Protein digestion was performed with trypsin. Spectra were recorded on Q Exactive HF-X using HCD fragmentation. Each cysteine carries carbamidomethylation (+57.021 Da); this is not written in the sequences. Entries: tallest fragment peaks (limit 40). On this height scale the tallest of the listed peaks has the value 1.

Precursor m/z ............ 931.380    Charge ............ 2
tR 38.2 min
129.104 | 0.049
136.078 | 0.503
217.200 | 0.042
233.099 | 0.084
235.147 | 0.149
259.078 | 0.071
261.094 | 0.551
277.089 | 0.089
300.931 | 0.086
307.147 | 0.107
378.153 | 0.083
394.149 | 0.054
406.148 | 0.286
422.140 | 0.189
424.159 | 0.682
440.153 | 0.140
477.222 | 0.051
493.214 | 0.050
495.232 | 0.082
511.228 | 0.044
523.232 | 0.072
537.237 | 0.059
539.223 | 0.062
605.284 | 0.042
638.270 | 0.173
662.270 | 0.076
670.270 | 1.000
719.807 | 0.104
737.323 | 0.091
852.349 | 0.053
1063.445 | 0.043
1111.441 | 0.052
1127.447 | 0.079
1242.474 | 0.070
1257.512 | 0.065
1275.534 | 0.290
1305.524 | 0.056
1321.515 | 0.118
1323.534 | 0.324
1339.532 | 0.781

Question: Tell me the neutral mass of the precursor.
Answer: In daltons, 1860.745, from (m/z − 1.00728) × 2.

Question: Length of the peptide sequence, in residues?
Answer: 16 residues.

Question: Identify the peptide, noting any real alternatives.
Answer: EMYVPN[+0.9840]GM[+15.9949]ADAETECK
Conf.: very high
Runners-up: none in contention

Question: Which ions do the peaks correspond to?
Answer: 670.27 y12 2+, 1339.53 y12, 424.16 b3, 261.09 b2, 136.08 imm(Y), 1275.53 y12-CH4SO, 406.15 b3-H2O, 638.27 y12-CH4SO 2+, 1321.52 y12-H2O, 307.15 y2, 719.81 y13 2+, 737.32 y6, 233.10 a2, 495.23 a4, 1127.45 y10, 523.23 b4, 1242.47 y11, 537.24 y4, 852.35 y7, 129.10 y1-H2O, 1063.45 y10-CH4SO